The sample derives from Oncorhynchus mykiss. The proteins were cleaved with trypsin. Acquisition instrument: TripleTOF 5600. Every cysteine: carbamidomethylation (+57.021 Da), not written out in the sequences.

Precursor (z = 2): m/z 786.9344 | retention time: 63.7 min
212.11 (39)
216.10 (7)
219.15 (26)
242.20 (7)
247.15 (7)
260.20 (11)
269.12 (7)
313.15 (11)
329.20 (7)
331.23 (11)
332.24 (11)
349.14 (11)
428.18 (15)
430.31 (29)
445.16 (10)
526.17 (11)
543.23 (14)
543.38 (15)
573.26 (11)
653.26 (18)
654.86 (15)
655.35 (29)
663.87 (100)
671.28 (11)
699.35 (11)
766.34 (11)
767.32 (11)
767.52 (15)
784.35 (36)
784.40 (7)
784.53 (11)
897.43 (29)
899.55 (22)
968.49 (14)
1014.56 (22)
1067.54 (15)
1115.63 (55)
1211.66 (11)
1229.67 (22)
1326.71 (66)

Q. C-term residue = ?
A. It is lysine (K).

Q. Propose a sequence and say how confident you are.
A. FVPNTDDQIIVALK
Confidence: 99%

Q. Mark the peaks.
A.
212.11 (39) unknown
216.10 (7) unknown
219.15 (26) a2
242.20 (7) unknown
247.15 (7) unknown
260.20 (11) unknown
269.12 (7) unknown
313.15 (11) unknown
329.20 (7) unknown
331.23 (11) unknown
332.24 (11) unknown
349.14 (11) unknown
428.18 (15) unknown
430.31 (29) y4
445.16 (10) unknown
526.17 (11) unknown
543.23 (14) unknown
543.38 (15) y5
573.26 (11) unknown
653.26 (18) unknown
654.86 (15) y12-H2O++
655.35 (29) y12-NH3++
663.87 (100) y12++
671.28 (11) unknown
699.35 (11) unknown
766.34 (11) unknown
767.32 (11) unknown
767.52 (15) unknown
784.35 (36) unknown
784.40 (7) unknown
784.53 (11) y7
897.43 (29) unknown
899.55 (22) y8
968.49 (14) unknown
1014.56 (22) y9
1067.54 (15) unknown
1115.63 (55) y10
1211.66 (11) y11-H2O
1229.67 (22) y11
1326.71 (66) y12